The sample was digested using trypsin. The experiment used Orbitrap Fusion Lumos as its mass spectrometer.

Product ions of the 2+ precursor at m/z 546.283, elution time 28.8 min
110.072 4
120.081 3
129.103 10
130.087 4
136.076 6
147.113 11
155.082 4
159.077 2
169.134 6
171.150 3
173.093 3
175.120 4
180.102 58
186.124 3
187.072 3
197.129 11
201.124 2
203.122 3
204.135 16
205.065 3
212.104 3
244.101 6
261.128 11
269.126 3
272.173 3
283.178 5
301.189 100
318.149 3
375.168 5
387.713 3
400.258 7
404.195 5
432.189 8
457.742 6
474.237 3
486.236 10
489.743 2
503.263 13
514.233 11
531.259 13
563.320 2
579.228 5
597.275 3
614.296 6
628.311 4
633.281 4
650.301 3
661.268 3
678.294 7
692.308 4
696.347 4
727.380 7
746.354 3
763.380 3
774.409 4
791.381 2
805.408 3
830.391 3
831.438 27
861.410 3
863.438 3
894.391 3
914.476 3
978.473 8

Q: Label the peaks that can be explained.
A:
| m/z | ion |
|---|---|
| 129.10 | y1-H2O |
| 130.09 | y1-NH3 |
| 136.08 | Imm-Y |
| 147.11 | y1 |
| 155.08 | internal-GP |
| 186.12 | y2-H2O |
| 197.13 | b2-CH4SO |
| 204.14 | y2 |
| 205.07 | internal-M(ox)G |
| 212.10 | internal-PN |
| 261.13 | b2 |
| 269.13 | internal-GPN |
| 283.18 | y3-H2O |
| 301.19 | y3 |
| 318.15 | b3 |
| 375.17 | internal-PNY |
| 387.71 | y7++ |
| 400.26 | y4 |
| 432.19 | internal-GPNY |
| 457.74 | y9-CH4SO++ |
| 474.24 | internal-PNYV |
| 489.74 | y9++ |
| 563.32 | y5 |
| 628.31 | b6-CH4SO |
| 692.31 | b6 |
| 727.38 | b7-CH4SO |
| 763.38 | a7 |
| 774.41 | y7 |
| 791.38 | b7 |
| 831.44 | y8 |
| 914.48 | y9-CH4SO |
| 978.47 | y9 |

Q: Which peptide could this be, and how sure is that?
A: IM(ox)GPNYVPGK (confident)

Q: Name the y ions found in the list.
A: y1, y2, y3, y4, y5, y7, y8 and y9.

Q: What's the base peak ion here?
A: Identity of m/z 301.189: y3 - the last 3 residues (PGK), charge 1+.